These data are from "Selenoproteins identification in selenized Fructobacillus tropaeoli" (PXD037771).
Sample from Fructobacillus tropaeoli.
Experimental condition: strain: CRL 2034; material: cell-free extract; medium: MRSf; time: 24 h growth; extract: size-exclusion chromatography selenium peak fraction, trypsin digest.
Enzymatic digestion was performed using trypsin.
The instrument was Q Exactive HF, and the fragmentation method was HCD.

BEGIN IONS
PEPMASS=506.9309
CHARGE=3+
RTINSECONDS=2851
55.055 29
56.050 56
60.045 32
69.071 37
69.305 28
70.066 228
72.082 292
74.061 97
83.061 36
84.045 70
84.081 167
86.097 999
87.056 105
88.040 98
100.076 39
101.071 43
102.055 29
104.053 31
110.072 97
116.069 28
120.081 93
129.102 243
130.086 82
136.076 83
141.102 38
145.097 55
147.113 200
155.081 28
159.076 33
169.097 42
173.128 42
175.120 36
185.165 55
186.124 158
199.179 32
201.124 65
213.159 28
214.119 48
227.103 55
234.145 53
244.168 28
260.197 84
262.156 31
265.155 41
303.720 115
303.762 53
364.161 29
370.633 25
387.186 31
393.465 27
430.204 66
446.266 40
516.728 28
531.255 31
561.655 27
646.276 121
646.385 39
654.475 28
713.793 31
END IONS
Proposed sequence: RSGETDLNSLADIK, probability 0.99
Formula: C62H107N19O25; Mass error: +1.5 ppm; Intensity explained: 52%; Bond coverage: 7 of 13
Labelled peaks:
m/z 147.113: y1
m/z 74.061: y1^2
m/z 260.197: y2
m/z 446.266: y4
m/z 646.385: y6
m/z 430.204: b4
m/z 531.255: b5
m/z 646.276: b6
m/z 129.102: y1-H2O
m/z 130.086: y1-NH3
m/z 387.186: internal-SLAD
m/z 60.045: S immonium
m/z 84.045: E-H2O immonium
m/z 84.081: K-NH3 immonium
m/z 86.097: L/I immonium
m/z 87.056: N immonium
m/z 88.040: D immonium
m/z 102.055: E immonium